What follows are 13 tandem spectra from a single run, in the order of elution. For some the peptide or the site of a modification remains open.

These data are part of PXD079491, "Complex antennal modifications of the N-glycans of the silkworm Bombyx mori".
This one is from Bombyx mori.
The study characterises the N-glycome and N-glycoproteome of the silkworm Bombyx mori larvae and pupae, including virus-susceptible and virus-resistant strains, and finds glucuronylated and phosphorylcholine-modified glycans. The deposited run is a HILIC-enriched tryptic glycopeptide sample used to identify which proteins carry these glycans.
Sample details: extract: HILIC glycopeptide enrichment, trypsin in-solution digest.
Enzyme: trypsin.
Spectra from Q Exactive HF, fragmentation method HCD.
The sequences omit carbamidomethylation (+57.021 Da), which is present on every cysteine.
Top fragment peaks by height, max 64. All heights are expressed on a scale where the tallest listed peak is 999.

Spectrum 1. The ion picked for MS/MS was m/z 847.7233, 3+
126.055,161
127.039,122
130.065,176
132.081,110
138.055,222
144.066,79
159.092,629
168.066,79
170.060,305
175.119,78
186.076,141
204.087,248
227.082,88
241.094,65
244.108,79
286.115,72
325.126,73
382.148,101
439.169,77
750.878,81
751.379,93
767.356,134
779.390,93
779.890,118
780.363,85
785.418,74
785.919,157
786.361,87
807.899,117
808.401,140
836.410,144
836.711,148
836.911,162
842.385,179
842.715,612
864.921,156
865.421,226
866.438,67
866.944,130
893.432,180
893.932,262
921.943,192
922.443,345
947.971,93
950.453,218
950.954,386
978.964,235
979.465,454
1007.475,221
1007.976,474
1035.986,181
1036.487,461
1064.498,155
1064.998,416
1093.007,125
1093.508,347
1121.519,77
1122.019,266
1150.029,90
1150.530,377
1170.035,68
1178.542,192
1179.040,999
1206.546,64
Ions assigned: 175.119 y1+ +R, 808.401 y7+, 1121.519 y19++, 1150.029 y20++ +G, 1178.542 y21++ +G, 786.361 b10+, 1170.035 y21-NH3++, 159.092 imm(W)
Possible peptides: {"GGAGGDGGTRGWWYAHFDGQYVAR": "probable"}
Modified residues: none; Precursor error: +4.4 ppm; Cleavages seen: 6 of 23

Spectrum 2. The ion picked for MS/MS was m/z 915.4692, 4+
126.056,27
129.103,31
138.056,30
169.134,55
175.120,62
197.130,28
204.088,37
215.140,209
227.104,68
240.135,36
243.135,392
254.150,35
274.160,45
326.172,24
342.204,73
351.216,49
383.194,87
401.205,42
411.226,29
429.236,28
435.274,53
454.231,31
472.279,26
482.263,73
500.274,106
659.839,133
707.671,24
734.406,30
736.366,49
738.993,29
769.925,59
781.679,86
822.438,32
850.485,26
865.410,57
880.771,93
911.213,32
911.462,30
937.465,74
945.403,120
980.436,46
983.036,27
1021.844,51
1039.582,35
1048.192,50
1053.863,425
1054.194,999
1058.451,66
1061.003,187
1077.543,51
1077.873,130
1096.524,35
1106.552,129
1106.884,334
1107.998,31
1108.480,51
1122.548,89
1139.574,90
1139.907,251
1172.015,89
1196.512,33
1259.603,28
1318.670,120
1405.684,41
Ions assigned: 175.120 y1+ +R, 435.274 y3+ +IF, 736.366 y6+ +GED, 865.410 y7+ +E, 980.436 y8+ +D, 1196.512 y10+ +TD, 1061.003 y19++, 707.671 y19+++, 1096.524 y20++ +A, 1259.603 y24++, 1053.863 y30+++, 1077.543 y31+++ +A, 1106.552 y32+++ +S, 1139.574 y33+++ +V, 243.135 b2+ +LE, 342.204 b3+ +V, 429.236 b4+ +S, 500.274 b5+ +A, 850.485 b8+ +PPR, 734.406 b15++, 769.925 b16++ +A, 411.226 b4-H2O+, 482.263 b5-H2O+, 215.140 a2+, 472.279 a5+, 911.213 precursor-NH3++++, 240.135 internal-AAP, 351.216 internal-PPR, 911.462 precursor-NH3++++ M+1, 1054.194 y30+++ M+1, 1077.873 y31+++ M+1, 1106.884 y32+++ M+1, 1139.907 y33+++ M+1
Possible peptides: {"LEVSAPPRPPPPSAAAPPRPPPPADTDDEGEDIFR": "probable"}
Modified residues: none; Precursor error: +11.3 ppm; Cleavages seen: 14 of 34

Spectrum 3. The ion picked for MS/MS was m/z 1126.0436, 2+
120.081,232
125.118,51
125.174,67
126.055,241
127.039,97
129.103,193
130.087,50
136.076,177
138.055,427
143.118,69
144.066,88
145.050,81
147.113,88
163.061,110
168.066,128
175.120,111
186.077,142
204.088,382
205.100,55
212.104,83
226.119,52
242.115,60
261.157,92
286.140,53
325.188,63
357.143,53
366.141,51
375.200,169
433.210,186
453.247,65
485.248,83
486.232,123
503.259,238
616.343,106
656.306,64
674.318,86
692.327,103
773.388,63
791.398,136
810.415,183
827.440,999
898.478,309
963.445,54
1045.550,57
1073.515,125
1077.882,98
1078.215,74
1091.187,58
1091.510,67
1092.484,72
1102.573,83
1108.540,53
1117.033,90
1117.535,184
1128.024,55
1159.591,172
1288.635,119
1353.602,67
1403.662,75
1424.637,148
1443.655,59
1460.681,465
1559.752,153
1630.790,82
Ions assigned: 147.113 y1+ +K, 261.157 y2+ +N, 375.200 y3+ +N, 503.259 y4+ +Q, 616.343 y5+ +I, 827.440 y7+ +PN, 898.478 y8+ +A, 1045.550 y9+ +F, 1102.573 y10+ +G, 1159.591 y11+ +G, 1288.635 y12+ +E, 1403.662 y13+ +D, 1460.681 y14+ +G, 1559.752 y15+ +V, 1630.790 y16+ +A, 205.100 b2+ +FG, 433.210 b4+ +LD, 692.327 b7+ +STA, 791.398 b8+ +V, 963.445 b10+ +GD, 1092.484 b11+ +E, 1353.602 b14+ +GGF, 1424.637 b15+ +A, 129.103 y1-H2O+, 130.087 y1-NH3+, 485.248 y4-H2O+, 486.232 y4-NH3+, 810.415 y7-NH3+, 1443.655 y14-NH3+, 674.318 b7-H2O+, 773.388 b8-H2O+, 1117.033 precursor-H2O++, 1117.535 precursor-NH3++, 212.104 internal-PN, 286.140 internal-GLD, 325.188 internal-PNI, 453.247 internal-PNIQ, 120.081 imm(F)
Possible peptides: {"FGLDSTAVGDEGGFAPNIQNNK": "confident"}
Modified residues: none; Precursor error: +7.7 ppm; Cleavages seen: 17 of 21

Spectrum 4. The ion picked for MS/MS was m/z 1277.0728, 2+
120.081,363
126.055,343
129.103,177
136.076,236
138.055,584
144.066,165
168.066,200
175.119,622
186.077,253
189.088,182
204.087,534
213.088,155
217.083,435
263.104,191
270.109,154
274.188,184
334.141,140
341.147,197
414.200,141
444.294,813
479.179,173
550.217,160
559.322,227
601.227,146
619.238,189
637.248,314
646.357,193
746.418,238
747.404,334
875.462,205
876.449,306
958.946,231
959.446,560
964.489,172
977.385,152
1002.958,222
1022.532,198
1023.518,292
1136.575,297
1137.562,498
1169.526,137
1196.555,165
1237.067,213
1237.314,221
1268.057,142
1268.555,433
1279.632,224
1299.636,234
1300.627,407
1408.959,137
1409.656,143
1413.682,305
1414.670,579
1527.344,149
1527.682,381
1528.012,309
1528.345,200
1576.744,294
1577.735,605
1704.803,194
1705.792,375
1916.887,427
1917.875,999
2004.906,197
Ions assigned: 175.119 y1+ +R, 274.188 y2+ +V, 444.294 y4+ +GI, 746.418 y7+ +TSN, 875.462 y8+ +E, 1022.532 y9+ +F, 1136.575 y10+ +N, 1299.636 y11+ +Y, 1413.682 y12+ +N, 1576.744 y13+ +Y, 1704.803 y15+ +GA, 1916.887 y17+ +PD, 958.946 y17++, 217.083 b2+ +SE, 479.179 b4+ +FD, 550.217 b5+ +A, 637.248 b6+ +S, 977.385 b10+, 619.238 b6-H2O+, 189.088 a2+, 1268.057 precursor-H2O++, 1268.555 precursor-NH3++, 270.109 internal-PDG, 334.141 internal-FDA, 341.147 internal-PDGA, 120.081 imm(F), 136.076 imm(Y), 1705.792 y15+ M+1
Possible peptides: {"SEFDASPDGAYNYNFETSNGIVR": "confident"}
Modified residues: none; Precursor error: +8.6 ppm; Cleavages seen: 15 of 22

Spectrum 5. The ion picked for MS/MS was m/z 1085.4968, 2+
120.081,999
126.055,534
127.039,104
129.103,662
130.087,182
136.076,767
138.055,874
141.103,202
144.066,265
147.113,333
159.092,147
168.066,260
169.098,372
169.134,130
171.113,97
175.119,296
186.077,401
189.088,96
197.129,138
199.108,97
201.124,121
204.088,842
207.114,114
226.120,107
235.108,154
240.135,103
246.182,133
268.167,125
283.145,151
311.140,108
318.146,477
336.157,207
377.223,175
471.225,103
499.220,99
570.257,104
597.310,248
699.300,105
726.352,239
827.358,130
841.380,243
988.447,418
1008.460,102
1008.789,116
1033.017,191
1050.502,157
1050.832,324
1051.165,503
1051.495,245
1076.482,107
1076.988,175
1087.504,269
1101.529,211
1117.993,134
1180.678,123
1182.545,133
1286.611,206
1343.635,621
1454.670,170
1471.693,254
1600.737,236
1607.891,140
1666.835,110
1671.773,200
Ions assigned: 147.113 y1+ +K, 246.182 y2+ +V, 377.223 y3+ +M, 597.310 y5+ +GY, 726.352 y6+ +E, 841.380 y7+ +D, 988.447 y8+ +F, 1101.529 y9+ +I, 1286.611 y11+ +GQ, 1343.635 y12+ +G, 1471.693 y13+ +Q, 1600.737 y14+ +E, 1671.773 y15+ +A, 189.088 b2+ +TS, 336.157 b3+ +F, 499.220 b4+ +Y, 570.257 b5+ +A, 699.300 b6+ +E, 827.358 b7+ +Q, 1182.545 b11+, 129.103 y1-H2O+, 130.087 y1-NH3+, 1454.670 y13-NH3+, 318.146 b3-H2O+, 471.225 a4+, 1076.482 precursor-H2O++, 1076.988 precursor-NH3++, 207.114 internal-SF-CO, 235.108 internal-SF, 283.145 internal-FY-CO, 311.140 internal-FY, 120.081 imm(F), 136.076 imm(Y)
Possible peptides: {"TSFYAEQGGQIFDEGYMVK": "confident"}
Modified residues: none; Precursor error: +3.0 ppm; Cleavages seen: 15 of 18

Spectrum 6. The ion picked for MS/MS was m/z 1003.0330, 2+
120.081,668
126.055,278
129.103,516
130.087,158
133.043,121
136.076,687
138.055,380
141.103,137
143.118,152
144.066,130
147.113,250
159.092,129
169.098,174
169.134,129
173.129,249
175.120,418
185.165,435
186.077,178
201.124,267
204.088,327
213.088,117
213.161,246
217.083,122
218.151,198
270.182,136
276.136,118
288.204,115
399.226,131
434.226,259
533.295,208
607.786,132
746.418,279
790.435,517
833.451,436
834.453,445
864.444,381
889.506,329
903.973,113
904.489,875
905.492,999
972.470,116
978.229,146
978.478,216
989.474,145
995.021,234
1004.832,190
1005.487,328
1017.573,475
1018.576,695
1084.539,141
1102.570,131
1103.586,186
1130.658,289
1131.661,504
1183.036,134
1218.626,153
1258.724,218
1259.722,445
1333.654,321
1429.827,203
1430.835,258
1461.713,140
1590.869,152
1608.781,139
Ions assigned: 175.120 y1+ +R, 288.204 y2+ +L, 746.418 y8+, 833.451 y9+ +S, 904.489 y10+ +A, 1017.573 y11+ +I, 1130.658 y12+ +L, 1258.724 y13+ +Q, 201.124 b2+ +SL, 1084.539 b10-NH3+, 173.129 a2+, 133.043 imm(C(cam)), 834.453 y9+ M+1, 905.492 y10+ M+1
Possible peptides: {"SLSECGLQLIASGGTATALR": "probable"}
Modified residues: only the fixed ones; Precursor error: +10.2 ppm; Cleavages seen: 9 of 19

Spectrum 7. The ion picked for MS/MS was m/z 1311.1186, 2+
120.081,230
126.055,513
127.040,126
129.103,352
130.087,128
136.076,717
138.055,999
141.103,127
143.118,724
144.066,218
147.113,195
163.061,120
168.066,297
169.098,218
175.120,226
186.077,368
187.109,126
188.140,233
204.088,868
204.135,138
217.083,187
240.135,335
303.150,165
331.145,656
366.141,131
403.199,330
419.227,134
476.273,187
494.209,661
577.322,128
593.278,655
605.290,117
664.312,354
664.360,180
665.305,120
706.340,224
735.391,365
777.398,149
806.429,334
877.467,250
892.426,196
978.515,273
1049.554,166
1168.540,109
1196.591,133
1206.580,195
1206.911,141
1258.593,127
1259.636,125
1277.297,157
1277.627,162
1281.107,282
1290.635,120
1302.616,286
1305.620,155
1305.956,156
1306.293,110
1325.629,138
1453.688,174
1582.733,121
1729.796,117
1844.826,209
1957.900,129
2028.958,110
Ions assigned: 147.113 y1+ +K, 476.273 y4+ +SLE, 577.322 y5+ +T, 664.360 y6+ +S, 735.391 y7+ +A, 806.429 y8+ +A, 877.467 y9+ +A, 978.515 y10+ +T, 129.103 y1-H2O+, 130.087 y1-NH3+, 494.209 internal-CYVA, 120.081 imm(F), 136.076 imm(Y)
Possible peptides: {"LCYVALDFEQEM[+15.9949]QTAAASTSLEK": "probable"}
Modified residues: oxidation on M12; Precursor error: +7.2 ppm; Cleavages seen: 8 of 22

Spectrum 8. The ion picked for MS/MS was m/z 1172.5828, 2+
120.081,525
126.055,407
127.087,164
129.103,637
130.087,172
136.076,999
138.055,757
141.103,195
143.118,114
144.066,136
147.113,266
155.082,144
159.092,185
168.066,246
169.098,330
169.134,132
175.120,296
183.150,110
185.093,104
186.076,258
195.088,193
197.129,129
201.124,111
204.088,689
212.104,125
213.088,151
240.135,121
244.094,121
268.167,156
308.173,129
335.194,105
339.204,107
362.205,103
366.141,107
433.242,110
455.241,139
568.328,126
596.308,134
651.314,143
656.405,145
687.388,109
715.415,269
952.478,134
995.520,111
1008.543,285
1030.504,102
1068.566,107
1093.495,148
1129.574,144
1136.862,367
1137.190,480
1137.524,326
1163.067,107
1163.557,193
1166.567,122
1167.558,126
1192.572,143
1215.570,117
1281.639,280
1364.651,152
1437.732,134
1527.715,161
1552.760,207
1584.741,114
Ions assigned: 147.113 y1+ +K, 362.205 y4+ +AGS, 433.242 y5+ +A, 596.308 y6+ +Y, 1215.570 y11+, 195.088 b2+ +HG, 308.173 b3+ +L, 455.241 b4+ +F, 568.328 b5+ +L, 1030.504 b9+, 1129.574 b10+ +V, 129.103 y1-H2O+, 130.087 y1-NH3+, 1163.557 precursor-H2O++, 120.081 imm(F), 136.076 imm(Y)
Possible peptides: {"HGLFLFADEVYQDNVYAAGSK": "confident"}
Modified residues: none; Precursor error: +14.4 ppm; Cleavages seen: 10 of 20

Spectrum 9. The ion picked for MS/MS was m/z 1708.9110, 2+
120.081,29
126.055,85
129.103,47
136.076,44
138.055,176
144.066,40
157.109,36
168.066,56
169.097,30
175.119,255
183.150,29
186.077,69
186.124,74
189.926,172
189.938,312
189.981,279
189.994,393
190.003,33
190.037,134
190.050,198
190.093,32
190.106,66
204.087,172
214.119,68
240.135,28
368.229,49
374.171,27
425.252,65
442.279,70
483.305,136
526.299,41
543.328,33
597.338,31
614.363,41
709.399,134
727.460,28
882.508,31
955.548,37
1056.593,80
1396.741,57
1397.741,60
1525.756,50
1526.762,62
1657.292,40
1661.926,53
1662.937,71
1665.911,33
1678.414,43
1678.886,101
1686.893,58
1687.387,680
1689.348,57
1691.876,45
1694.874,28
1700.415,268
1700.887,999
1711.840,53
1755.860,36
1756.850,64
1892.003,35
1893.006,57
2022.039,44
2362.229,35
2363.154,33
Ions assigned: 175.119 y1+ +R, 442.279 y4+ +GPI, 543.328 y5+ +T, 614.363 y6+ +A, 1661.926 y15+, 1892.003 y17+ +TE, 214.119 b2+ +NV, 483.305 b4+ +IR, 709.399 b6+ +PE, 955.548 b8+ +FV, 1056.593 b9+ +T, 1396.741 b12+ +PNE, 1525.756 b13+ +E, 1755.860 b15+ +TE, 157.109 y1-H2O+, 368.229 y3-NH3+, 425.252 y4-NH3+, 526.299 y5-NH3+, 597.338 y6-NH3+, 186.124 a2+, 374.171 internal-PEF, 120.081 imm(F), 136.076 imm(Y), 1397.741 b12+ M+1, 1526.762 b13+ M+1, 1662.937 y15+ M+1, 1756.850 b15+ M+1, 1893.006 y17+ M+1
Possible peptides: {"NVIRPEFVTPNEETEQTTYINTILATGPIR": "probable"}
Modified residues: none; Precursor error: +13.2 ppm; Cleavages seen: 12 of 29

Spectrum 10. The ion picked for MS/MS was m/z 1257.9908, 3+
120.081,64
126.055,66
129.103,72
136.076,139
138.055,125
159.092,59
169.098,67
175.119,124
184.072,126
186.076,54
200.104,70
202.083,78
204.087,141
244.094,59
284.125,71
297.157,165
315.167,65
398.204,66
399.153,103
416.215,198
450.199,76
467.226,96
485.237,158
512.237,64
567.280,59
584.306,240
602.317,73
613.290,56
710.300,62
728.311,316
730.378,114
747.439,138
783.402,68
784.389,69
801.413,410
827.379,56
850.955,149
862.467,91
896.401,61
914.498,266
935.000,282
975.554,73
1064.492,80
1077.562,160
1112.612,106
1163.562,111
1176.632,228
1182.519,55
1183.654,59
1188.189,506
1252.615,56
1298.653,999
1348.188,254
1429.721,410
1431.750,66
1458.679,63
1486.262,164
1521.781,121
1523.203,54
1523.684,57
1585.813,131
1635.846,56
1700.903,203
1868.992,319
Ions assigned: 175.119 y1+ +R, 747.439 y7+, 862.467 y8+ +D, 975.554 y9+ +L, 1112.612 y10+ +H, 1183.654 y11+ +A, 1700.903 y16+, 850.955 y16++, 1868.992 y18+ +PA, 935.000 y18++, 1298.653 y25++, 1348.188 y26++ +V, 1429.721 y27++ +Y, 914.498 b10+, 1077.562 b11+ +Y, 1176.632 b12+ +V, 169.098 internal-PA, 200.104 internal-QA, 284.125 internal-PAD, 297.157 internal-SVQ-H2O, 315.167 internal-SVQ, 399.153 internal-PADD, 416.215 internal-TSVQ, 512.237 internal-PADDL, 613.290 internal-PADDLT, 120.081 imm(F), 136.076 imm(Y)
Possible peptides: {"AGSITSVQAVYVPADDLTDPAPATTFAHLDATTVLSR": "probable"}
Modified residues: none; Precursor error: +13.3 ppm; Cleavages seen: 11 of 36

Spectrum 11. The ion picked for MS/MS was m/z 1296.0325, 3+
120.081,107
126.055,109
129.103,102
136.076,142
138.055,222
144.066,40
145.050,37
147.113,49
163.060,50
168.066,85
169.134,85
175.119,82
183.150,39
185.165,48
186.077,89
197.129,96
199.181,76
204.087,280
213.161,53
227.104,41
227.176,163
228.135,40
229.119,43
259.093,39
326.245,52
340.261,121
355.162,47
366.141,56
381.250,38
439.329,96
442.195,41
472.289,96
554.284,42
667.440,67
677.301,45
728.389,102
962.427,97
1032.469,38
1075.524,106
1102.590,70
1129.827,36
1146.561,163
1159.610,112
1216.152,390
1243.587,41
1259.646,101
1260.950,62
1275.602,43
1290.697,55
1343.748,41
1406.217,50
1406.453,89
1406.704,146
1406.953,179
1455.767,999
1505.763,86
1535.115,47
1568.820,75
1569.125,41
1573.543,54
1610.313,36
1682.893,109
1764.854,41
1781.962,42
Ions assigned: 175.119 y1+ +R, 472.289 y4+ +SPL, 1075.524 y9+, 1146.561 y10+ +A, 1259.646 y11+ +I, 1455.767 y13+ +PV, 728.389 y13++, 1682.893 y15+ +NI, 1781.962 y16+ +V, 1610.313 y29++, 227.176 b2+ +LL, 340.261 b3+ +I, 439.329 b4+ +V, 667.440 b6+ +LD, 1343.748 b12+, 1102.590 b20++, 1159.610 b21++ +N, 1216.152 b22++ +I, 228.135 y4-NH3++, 199.181 a2+, 169.134 internal-PV-CO, 185.165 internal-IV-CO, 197.129 internal-PV, 213.161 internal-IV, 229.119 internal-LD, 326.245 internal-LIV, 381.250 internal-PVIA, 677.301 internal-PAQDHQ, 136.076 imm(Y)
Possible peptides: {"LLIVLDPAQDHQPITEASYVNIPVIALCNTDSPLR": "probable"}
Modified residues: only the fixed ones; Precursor error: +10.6 ppm; Cleavages seen: 14 of 34

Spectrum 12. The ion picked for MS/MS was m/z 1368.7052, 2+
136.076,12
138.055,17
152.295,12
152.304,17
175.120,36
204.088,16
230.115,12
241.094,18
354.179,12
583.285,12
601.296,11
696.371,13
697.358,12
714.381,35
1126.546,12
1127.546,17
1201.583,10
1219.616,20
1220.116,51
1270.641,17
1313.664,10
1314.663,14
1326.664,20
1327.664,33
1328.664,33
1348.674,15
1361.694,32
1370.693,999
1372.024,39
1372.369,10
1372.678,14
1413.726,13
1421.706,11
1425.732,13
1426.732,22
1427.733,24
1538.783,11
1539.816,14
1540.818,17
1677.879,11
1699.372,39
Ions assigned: 175.120 y1+ +R, 697.358 b13-H2O++, 136.076 imm(Y)
Possible peptides: {"LSTPTYGDLNHLVSLTMSGVTTCLR": "possible", "MPISNELNSSIFTFHNGYRKPKR": "unlikely"}
More than one peptide fits the precursor and some of the fragments.

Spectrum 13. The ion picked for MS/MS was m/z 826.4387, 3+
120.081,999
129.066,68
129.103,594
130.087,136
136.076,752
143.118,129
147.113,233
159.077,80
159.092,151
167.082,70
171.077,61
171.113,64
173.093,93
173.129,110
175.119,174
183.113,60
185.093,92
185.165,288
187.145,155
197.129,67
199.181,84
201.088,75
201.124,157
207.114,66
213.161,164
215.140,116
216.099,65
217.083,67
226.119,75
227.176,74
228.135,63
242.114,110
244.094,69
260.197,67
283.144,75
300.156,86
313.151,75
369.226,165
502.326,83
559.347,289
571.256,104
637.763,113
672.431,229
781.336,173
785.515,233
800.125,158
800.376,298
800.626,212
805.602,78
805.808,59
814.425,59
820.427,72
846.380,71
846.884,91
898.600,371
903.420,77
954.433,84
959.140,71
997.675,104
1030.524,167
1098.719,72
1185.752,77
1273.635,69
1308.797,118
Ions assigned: 147.113 y1+ +K, 260.197 y2+ +L, 187.145 y3++ +L, 502.326 y4+ +E, 559.347 y5+ +G, 672.431 y6+ +I, 785.515 y7+ +L, 898.600 y8+ +L, 997.675 y9+ +V, 1098.719 y10+ +T, 1185.752 y11+ +S, 159.077 b2+ +AS, 129.103 y1-H2O+, 130.087 y1-NH3+, 242.114 b3-H2O+, 313.151 b4-H2O+, 820.427 precursor-H2O+++, 300.156 internal-IGE
Possible peptides: {"ASTAQDDATGDGTTSTVLLIGELLK": "confident"}
Modified residues: none; Precursor error: +16.1 ppm; Cleavages seen: 12 of 24